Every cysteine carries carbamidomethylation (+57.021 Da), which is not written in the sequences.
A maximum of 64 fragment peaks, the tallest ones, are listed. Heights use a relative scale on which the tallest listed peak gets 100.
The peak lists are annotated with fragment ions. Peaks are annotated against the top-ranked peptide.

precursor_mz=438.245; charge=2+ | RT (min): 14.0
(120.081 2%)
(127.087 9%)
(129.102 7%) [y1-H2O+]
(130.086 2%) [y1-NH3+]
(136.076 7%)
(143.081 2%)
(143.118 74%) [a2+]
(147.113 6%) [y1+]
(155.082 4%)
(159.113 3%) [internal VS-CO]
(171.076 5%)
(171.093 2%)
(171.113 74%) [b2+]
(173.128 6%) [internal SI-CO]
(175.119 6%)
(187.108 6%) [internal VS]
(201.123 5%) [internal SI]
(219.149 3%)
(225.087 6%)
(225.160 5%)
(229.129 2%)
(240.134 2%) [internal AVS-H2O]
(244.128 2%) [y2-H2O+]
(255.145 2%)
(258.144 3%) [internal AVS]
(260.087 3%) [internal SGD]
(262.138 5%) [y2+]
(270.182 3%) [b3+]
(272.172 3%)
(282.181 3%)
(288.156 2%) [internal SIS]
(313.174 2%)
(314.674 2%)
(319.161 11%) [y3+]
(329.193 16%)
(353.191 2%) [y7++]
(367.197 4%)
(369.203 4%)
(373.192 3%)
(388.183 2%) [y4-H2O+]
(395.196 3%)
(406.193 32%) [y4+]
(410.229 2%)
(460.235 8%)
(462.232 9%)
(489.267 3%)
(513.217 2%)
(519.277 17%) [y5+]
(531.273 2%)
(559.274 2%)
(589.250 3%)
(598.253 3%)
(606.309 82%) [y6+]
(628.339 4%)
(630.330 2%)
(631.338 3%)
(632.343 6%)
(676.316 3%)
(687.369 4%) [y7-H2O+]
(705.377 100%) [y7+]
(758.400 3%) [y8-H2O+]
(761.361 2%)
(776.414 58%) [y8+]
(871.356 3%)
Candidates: {"VAVSISGDK": "99%"}
Modifications: none | Chemical formula: C37H66N10O14 | Explained intensity: 77% | Cleavages seen: 8 of 8 | Source protein: Alpha 4 type V collagen (Col5a3, Q9JI04) | Organism: Rattus norvegicus | Precursor neutral mass: 874.475 Da

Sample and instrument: Species: Rattus norvegicus. The digesting enzyme was trypsin. Measured on Orbitrap Fusion (HCD).